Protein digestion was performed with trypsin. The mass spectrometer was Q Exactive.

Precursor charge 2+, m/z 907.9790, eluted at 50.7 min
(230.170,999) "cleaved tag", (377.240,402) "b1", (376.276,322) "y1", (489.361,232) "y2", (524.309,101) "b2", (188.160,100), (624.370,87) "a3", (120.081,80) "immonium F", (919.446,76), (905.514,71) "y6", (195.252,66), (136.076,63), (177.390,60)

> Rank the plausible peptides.
(+229.16)-FFQEEGTEELK(+229.16) (confidence 99%)

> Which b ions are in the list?
b1 and b2.

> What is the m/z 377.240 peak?
m/z 377.240 is labelled b1, which refers to the first residue (F), charge 1+.

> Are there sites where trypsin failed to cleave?
There are none.